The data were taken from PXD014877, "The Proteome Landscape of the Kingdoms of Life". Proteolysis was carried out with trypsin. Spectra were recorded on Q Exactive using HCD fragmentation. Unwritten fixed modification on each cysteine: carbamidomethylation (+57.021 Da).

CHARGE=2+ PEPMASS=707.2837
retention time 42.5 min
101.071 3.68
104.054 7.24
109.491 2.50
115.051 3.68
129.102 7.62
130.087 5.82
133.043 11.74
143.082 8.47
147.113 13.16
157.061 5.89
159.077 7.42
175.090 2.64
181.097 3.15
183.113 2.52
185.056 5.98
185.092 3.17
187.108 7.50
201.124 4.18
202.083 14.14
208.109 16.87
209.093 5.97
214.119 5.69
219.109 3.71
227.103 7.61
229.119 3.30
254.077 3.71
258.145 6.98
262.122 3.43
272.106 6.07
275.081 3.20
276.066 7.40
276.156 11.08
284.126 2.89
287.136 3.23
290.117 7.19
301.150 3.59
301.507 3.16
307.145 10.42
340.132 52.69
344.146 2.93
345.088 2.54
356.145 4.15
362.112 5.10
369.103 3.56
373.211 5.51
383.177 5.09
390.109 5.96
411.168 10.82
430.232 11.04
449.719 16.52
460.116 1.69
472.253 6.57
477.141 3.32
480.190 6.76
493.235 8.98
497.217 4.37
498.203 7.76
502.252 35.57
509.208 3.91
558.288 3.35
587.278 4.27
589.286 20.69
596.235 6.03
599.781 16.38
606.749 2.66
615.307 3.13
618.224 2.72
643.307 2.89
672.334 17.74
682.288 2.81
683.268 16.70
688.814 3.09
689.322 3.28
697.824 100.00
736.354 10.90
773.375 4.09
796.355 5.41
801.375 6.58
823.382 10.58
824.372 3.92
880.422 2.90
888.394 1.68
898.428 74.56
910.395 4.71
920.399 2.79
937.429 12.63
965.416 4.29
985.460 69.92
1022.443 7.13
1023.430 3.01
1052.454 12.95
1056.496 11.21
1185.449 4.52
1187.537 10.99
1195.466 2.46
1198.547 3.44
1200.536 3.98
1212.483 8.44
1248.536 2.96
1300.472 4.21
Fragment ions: 129.10 -> y1-H2O; 130.09 -> y1-NH3; 133.04 -> imm(C(cam)); 147.11 -> y1; 185.06 -> b2-NH3; 202.08 -> b2; 258.15 -> y2-H2O; 276.16 -> y2; 345.09 -> b3-NH3; 356.15 -> int PEE; 362.11 -> b3; 390.11 -> int NCD; 460.12 -> b4-NH3; 477.14 -> b4; 502.25 -> y4; 589.29 -> y5; 606.75 -> y10++; 736.35 -> y6; 823.38 -> y7; 920.40 -> y8-NH3; 937.43 -> y8; 1052.45 -> y9; 1195.47 -> y10-NH3; 1212.48 -> y10
Proposed sequence: SNCDNSFSPEEK
ID confidence: 99%
Mods: only the fixed ones; Chemical formula: C56H84N16O25S; Mass error: +1.0 ppm; Intensity explained: 23%; Organism: Gallus gallus; Neutral mass: 1412.553 Da; Order not shown by the fragments: S1-N2, P9-E10